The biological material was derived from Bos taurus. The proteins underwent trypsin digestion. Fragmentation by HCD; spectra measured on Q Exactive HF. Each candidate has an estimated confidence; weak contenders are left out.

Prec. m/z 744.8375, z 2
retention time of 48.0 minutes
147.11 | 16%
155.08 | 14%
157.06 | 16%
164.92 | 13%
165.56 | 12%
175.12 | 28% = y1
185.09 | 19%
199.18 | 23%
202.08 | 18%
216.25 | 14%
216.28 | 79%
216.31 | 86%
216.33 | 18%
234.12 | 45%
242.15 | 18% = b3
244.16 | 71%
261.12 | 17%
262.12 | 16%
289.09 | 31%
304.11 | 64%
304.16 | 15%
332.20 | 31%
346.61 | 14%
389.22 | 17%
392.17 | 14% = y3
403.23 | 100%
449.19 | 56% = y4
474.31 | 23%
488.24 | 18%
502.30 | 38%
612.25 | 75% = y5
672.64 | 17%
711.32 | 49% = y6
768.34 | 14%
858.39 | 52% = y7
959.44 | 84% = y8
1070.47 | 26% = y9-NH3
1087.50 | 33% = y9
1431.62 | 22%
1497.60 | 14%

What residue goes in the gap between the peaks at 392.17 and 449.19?
They sit 57.02 apart, and that matches glycine (G) (residue mass 57.02).

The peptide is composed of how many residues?
13 residues in total.

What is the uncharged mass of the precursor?
Result 1487.660 Da; calc: (m/z − 1.00728) × 2.

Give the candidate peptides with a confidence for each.
AGLC[+57.0215]QTFVYGGC[+57.0215]R
Certainty: 0.99

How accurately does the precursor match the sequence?
The m/z calculates to 744.8398, so the error is -3.0 ppm.

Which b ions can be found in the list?
b3.

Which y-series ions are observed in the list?
y1, y3, y4, y5, y6, y7, y8 and y9.